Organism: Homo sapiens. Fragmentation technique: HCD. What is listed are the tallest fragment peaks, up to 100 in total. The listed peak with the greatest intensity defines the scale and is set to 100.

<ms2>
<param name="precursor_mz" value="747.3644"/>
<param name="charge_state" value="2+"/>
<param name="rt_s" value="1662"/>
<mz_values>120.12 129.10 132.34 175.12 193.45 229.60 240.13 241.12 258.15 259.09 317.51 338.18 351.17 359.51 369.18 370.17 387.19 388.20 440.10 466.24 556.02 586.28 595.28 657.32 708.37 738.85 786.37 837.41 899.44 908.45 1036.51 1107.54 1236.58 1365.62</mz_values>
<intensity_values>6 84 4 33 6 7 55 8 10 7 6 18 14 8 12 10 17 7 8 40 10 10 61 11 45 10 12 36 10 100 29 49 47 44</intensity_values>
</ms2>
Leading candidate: KEEAQAEIEQYR
Conf.: high
PTMs: none
Chemical formula: C63H100N18O24
Calculated mass: 1492.7158 Da
Error: -1.0 ppm
Share of listed intensity explained: 81%
Bonds covered: 11 of 11
Organism: Homo sapiens
Residues whose order the peaks leave open: none
Explained peaks: 175.12 (y1 +R) | 338.18 (y2 +Y) | 466.24 (y3 +Q) | 595.28 (y4 +E) | 708.37 (y5 +I) | 837.41 (y6 +E) | 908.45 (y7 +A) | 1036.51 (y8 +Q) | 1107.54 (y9 +A) | 1236.58 (y10 +E) | 1365.62 (y11 +E) | 258.15 (b2 +KE) | 387.19 (b3 +E) | 586.28 (b5 +AQ) | 657.32 (b6 +A) | 786.37 (b7 +E) | 899.44 (b8 +I) | 240.13 (b2-H2O) | 241.12 (b2-NH3) | 369.18 (b3-H2O) | 370.17 (b3-NH3) | 738.85 (precursor-NH3^2) | 259.09 (EE internal)